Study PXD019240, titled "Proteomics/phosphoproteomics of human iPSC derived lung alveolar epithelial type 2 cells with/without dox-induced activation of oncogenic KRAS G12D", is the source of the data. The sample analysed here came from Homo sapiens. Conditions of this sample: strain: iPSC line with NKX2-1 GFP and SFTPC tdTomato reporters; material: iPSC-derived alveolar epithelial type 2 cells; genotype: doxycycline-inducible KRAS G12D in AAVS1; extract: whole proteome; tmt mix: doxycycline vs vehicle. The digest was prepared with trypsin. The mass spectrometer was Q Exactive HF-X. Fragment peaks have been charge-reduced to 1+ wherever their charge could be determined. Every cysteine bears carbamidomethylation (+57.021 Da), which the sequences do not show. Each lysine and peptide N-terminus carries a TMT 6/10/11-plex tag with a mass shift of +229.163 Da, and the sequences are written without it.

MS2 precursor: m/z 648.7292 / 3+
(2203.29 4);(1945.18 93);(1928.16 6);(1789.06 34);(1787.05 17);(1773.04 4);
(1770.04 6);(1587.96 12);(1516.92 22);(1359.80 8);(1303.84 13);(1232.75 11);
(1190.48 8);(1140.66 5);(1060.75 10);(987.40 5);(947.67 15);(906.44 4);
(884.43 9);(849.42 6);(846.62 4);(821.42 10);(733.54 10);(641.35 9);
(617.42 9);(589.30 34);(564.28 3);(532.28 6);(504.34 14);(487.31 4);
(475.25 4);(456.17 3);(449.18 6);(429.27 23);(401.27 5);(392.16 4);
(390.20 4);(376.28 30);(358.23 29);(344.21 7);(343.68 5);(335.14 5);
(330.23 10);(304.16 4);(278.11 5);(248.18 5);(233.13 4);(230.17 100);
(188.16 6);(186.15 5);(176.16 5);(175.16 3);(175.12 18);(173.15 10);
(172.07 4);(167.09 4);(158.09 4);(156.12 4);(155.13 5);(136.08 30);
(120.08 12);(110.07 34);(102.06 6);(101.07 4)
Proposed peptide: QAPDNEITIKK
Confidence: firm
Modifications: only the fixed ones | Molecular formula: C78[13C]12H153N18[15N]3O25 | Explained intensity: 35% | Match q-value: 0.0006 | Taxon: Homo sapiens | Measured neutral mass: 1943.166 Da
Annotation: y_1 +K = 376.28; y_2 +K = 733.54; y_3 +I = 846.62; y_4 +T = 947.67; y_5 +I = 1060.75; y_7 +NE = 1303.84; b_1 +Q = 358.23; b_2 +A = 429.27; b_4 +PD = 641.35; b_6 +NE = 884.43; a_1 = 330.23; a_2 = 401.27; internal PDNE = 456.17; imm. Q = 101.07; imm. E = 102.06; tag ion = 230.17